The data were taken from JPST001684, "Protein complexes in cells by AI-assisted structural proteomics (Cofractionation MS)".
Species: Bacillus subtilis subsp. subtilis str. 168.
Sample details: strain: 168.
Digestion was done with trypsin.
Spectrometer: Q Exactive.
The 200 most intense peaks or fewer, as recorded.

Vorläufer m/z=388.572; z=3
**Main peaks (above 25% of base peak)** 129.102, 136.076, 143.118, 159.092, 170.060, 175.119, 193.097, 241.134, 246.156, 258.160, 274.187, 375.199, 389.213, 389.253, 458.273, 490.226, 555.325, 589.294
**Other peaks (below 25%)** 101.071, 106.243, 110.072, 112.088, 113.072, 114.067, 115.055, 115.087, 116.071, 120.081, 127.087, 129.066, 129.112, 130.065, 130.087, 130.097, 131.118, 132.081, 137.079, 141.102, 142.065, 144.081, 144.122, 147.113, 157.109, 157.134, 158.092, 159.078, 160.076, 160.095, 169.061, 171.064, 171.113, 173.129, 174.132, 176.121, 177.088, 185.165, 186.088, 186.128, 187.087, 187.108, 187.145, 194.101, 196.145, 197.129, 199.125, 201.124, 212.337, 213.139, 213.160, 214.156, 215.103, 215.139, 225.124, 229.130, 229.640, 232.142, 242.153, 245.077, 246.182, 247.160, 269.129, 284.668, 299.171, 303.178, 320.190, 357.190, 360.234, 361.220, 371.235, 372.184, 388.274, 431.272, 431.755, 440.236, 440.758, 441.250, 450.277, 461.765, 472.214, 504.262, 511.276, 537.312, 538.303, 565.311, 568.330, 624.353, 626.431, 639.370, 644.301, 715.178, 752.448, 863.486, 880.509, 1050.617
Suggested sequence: IGIQLAHAGRK [fairly confident, 90%]
PTMs: none; Intensity explained: 17%; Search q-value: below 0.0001; Source protein: NADPH dehydrogenase (namA, P54550); Residues: 99-109; Order taken from the database: G9-R10
Ion assignments:
mz,ion
101.07,immonium Q
110.07,immonium H
112.09,immonium R-NH3
129.10,y1-H2O
129.11,immonium R
130.09,y1-NH3
143.12,a2
144.12,a2 isotope
147.11,y1
171.11,b2
284.67,y5++
320.19,y6++
360.23,y3
431.27,y4
440.76,y8++
568.33,y5
639.37,y6
752.45,y7
863.49,y8-NH3
880.51,y8
1050.62,y10